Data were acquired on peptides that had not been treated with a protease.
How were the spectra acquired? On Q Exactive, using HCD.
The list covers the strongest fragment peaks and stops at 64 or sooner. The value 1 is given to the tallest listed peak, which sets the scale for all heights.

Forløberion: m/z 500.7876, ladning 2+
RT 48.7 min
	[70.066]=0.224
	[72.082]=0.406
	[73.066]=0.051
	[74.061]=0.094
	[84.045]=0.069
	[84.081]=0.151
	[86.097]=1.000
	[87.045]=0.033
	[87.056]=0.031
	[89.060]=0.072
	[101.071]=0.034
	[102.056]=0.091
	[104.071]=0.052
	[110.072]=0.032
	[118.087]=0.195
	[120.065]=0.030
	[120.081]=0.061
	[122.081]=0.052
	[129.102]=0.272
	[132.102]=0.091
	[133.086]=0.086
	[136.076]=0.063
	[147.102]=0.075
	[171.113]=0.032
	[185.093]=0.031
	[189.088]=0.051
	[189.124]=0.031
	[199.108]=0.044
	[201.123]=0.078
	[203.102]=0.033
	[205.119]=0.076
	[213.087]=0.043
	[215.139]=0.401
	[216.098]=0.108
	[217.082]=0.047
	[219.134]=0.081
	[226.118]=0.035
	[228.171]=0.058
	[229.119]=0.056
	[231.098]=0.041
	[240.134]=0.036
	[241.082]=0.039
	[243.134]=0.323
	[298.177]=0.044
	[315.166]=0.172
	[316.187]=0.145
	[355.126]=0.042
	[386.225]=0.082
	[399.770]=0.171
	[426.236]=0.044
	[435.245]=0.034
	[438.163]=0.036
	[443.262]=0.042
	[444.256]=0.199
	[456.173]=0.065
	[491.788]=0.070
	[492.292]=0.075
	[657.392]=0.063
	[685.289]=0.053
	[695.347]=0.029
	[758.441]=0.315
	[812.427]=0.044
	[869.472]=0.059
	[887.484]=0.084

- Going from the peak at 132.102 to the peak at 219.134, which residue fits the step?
  A difference of 87.032 is observed; it matches serine (S), residue mass 87.032.

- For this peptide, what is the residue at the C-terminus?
  L/I, leucine or isoleucine.

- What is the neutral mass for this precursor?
  999.561 Da = 2 × (m/z − 1.00728).

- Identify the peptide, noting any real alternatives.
  1. IETNVKPSI | 99%

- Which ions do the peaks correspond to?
  m/z 70.066: imm. P
m/z 72.082: imm. V
m/z 74.061: imm. T
m/z 84.045: imm. E-H2O
m/z 84.081: imm. K-NH3
m/z 86.097: imm. L/I
m/z 87.056: imm. N
m/z 102.056: imm. E
m/z 132.102: y1
m/z 185.093: PS internal
m/z 201.123: y2-H2O
m/z 203.102: ET-CO internal
m/z 213.087: ET-H2O internal
m/z 215.139: a2
m/z 216.098: TN internal
m/z 219.134: y2
m/z 228.171: VK internal
m/z 231.098: ET internal
m/z 243.134: b2
m/z 298.177: y3-H2O
m/z 315.166: TNV internal
m/z 316.187: y3
m/z 426.236: b8-H2O++
m/z 435.245: b8++
m/z 443.262: TNVK internal
m/z 657.392: y6
m/z 758.441: y7
m/z 869.472: b8
m/z 887.484: y8

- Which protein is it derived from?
  Elongator complex protein 1 (ELP1, O95163), residues 1105 to 1113.

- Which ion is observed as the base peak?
  m/z 86.097 represents imm. L/I, namely the immonium ion of leucine or isoleucine.

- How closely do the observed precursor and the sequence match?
  The error is +0.6 ppm relative to the theoretical m/z of 500.7873.

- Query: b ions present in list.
  b2 and b8.